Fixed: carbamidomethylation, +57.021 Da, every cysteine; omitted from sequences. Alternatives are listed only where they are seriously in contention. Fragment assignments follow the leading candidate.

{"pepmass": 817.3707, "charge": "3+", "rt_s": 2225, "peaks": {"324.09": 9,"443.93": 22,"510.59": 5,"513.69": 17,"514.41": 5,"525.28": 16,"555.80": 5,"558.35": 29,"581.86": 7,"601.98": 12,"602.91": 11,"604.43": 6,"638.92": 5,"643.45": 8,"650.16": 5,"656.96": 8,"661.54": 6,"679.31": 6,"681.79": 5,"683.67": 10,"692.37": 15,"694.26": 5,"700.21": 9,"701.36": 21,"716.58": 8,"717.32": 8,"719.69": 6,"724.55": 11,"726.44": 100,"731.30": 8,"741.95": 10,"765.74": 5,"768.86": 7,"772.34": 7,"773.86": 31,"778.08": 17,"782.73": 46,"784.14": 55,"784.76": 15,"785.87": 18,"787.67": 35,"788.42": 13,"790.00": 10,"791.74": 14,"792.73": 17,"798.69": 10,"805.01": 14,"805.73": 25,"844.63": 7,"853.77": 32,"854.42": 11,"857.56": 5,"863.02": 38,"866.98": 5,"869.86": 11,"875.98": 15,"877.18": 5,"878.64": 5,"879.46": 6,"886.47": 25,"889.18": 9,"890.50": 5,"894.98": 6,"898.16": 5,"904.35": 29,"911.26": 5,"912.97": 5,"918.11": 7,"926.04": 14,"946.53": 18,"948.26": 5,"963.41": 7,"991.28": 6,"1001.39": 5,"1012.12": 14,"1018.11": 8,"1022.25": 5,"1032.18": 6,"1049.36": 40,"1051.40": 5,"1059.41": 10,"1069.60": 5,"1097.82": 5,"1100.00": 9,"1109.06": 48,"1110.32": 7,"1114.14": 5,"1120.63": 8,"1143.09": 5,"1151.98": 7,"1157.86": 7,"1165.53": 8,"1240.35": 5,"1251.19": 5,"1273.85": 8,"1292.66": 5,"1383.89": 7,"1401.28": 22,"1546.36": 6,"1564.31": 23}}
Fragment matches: y5 558.35 | y7 726.44 | y8 886.47 | y8(2+) 443.93 | y9 1049.36 | y9(2+) 525.28 | y10 1120.63 | y14(2+) 719.69 | y17(2+) 875.98 | y18(2+) 904.35 | b7 700.21 | b11 1069.60 | b15(2+) 701.36 | b16(2+) 782.73 | b17(2+) 863.02 | b21(2+) 1059.41 | b22(2+) 1109.06 | b3-18 324.09 | b11-18 1051.40 | b14-18(2+) 656.96 | b15-18(2+) 692.37 | b16-18(2+) 773.86 | b17-18(2+) 853.77 | b22-18(2+) 1100.00
Peptide: LLDGDEGPNTGGM[Oxidation]GAYCPAPQVSK (0.99)
Mods: oxidation on M13; Elemental formula: C102H160N28O38S2; Theoretical neutral mass: 2449.0890 Da; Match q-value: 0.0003; Source protein: Trifunctional purine biosynthetic protein adenosine-3 (Gart, Q64737); Species: Mus musculus; Residues the ladder does not order: L1-E6, P8-T10, G12-G14, P18-A19, P20-Q21, S23-K24

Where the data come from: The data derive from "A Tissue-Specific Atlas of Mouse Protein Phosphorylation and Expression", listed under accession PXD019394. Organism: Mus musculus. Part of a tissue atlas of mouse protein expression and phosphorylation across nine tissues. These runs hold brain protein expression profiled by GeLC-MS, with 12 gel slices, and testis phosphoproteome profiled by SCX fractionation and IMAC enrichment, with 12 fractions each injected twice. Sample conditions: run type: fraction series; material: testis; extract: phosphopeptides, SCX-IMAC enrichment; fraction: 6. Proteins were cut into peptides with trypsin. MS instrument: LTQ Orbitrap | fragmentation: CID. Fragment tolerance: 0.5 m/z.